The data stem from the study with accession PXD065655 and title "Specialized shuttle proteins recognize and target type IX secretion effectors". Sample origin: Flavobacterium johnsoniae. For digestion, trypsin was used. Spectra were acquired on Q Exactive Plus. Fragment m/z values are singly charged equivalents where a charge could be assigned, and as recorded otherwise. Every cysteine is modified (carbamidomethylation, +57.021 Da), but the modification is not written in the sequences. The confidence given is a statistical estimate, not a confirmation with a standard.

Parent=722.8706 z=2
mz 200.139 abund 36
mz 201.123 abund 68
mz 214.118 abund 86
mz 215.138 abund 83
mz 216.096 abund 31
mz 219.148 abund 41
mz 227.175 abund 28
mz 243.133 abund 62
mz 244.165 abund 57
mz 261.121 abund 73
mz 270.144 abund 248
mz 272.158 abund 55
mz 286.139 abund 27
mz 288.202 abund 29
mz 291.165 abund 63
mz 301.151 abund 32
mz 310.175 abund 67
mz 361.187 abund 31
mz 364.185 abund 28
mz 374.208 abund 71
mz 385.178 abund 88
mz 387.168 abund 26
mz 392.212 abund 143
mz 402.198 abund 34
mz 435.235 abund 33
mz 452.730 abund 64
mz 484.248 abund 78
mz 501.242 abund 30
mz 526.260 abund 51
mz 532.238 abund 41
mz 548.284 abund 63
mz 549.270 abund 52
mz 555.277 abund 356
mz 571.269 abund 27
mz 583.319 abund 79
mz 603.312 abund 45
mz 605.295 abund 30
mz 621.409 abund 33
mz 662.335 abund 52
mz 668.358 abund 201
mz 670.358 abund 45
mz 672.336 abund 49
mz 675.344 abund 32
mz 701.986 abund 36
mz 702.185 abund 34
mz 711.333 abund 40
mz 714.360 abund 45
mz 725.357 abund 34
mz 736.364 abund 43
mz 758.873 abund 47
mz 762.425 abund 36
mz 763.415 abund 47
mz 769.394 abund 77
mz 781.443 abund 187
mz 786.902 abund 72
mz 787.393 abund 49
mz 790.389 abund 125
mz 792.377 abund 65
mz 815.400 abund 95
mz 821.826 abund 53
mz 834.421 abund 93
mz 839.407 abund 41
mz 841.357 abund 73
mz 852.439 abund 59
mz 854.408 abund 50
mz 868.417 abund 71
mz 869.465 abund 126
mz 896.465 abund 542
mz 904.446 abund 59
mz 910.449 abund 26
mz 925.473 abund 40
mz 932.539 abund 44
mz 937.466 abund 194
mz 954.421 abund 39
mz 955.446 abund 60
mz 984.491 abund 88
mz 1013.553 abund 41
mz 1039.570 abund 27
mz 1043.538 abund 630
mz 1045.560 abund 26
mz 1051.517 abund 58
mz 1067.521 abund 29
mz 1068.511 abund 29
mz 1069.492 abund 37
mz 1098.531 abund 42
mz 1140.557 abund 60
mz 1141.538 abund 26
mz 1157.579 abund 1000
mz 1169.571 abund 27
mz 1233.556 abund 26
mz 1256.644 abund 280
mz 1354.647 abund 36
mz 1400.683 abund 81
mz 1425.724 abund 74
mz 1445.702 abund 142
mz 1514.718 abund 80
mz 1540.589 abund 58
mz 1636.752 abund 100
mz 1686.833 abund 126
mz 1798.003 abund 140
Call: TSVNFDLIYTGSK, confident
Mods: none
Formula: C65H101N15O22
Error: +1.4 ppm
Matched intensity: 47%
Bonds covered: 10 of 12
Precursor neutral mass: 1443.727 Da
Order not shown by the fragments: G11-K13
Annotation: {"291.17": "y3", "392.21": "y4", "555.28": "y5", "668.36": "y6", "781.44": "y7", "896.47": "y8", "1043.54": "y9", "1157.58": "y10", "1256.64": "y11", "672.34": "y12(2+)", "402.20": "b4", "549.27": "b5", "1140.56": "y10-17", "270.14": "b3-18", "532.24": "b5-17", "714.36": "parent-17(2+)", "214.12": "int VN", "227.18": "int LI", "301.15": "int SVN", "361.19": "int VNF"}